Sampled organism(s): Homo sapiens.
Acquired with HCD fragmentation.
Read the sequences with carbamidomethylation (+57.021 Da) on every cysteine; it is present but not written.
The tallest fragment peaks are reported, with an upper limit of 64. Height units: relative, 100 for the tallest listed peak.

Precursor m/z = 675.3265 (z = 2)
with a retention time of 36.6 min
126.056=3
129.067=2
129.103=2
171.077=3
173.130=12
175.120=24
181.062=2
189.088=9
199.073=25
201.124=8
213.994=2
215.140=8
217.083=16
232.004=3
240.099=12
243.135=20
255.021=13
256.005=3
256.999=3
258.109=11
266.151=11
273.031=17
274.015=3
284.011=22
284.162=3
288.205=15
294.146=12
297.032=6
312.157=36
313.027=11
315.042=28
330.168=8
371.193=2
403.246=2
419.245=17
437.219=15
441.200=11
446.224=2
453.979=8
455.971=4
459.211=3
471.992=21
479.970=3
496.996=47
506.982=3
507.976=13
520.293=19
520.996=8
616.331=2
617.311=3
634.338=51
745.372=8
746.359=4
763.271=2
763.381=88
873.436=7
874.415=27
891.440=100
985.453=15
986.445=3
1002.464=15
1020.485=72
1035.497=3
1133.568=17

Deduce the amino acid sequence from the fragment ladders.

For precursor m/z 675.3265 and charge 2+: neutral mass 1348.638 Da.

Stepping through the y ions from the C-terminus, beginning from water plus a proton (19.018):
y1 175.120: +156.102 = R
y2 288.205: +113.085 = L/I
y3 419.245: +131.040 = M
y4 520.293: +101.048 = T
y5 634.338: +114.045 = N
y6 763.381: +129.043 = E
y7 891.440: +128.059 = Q
y8 1020.485: +129.045 = E
y9 1133.568: +113.083 = L/I
Intact peptide (MH+) less the final y ion: 216.08 = perhaps D + T, or E + S (order unknown)

From the N-terminus, the b series, with one proton (1.007) as its origin:
b2 217.083: +216.076 = perhaps D + T, or E + S (order unknown)
b3 330.168: +113.085 = L/I
b4 459.211: +129.043 = E

Sequence with mass gaps: <216.076>LEQENTMLR. Each L may be isoleucine.

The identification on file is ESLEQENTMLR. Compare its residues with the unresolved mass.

ES weighs 216.075, for the gap of 216.076.
Total: 1348.629 Da calculated, 1348.638 Da from the precursor.

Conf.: firm
Peak annotations: 173.130: internal SL-CO | 175.120: y1+ | 189.088: a2+ | 199.073: b2-H2O+ | 201.124: internal SL | 215.140: internal LE-CO | 217.083: b2+ | 240.099: internal EQ-H2O | 243.135: internal LE | 258.109: internal EQ | 288.205: y2+ | 312.157: b3-H2O+ | 330.168: b3+ | 371.193: internal LEQ | 419.245: y3+ | 437.219: y7-H2O++ | 441.200: b4-H2O+ | 446.224: y7++ | 459.211: b4+ | 520.293: y4+ | 616.331: y5-H2O+ | 617.311: y5-NH3+ | 634.338: y5+ | 745.372: y6-H2O+ | 746.359: y6-NH3+ | 763.381: y6+ | 873.436: y7-H2O+ | 874.415: y7-NH3+ | 891.440: y7+ | 1002.464: y8-H2O+ | 1020.485: y8+ | 1133.568: y9+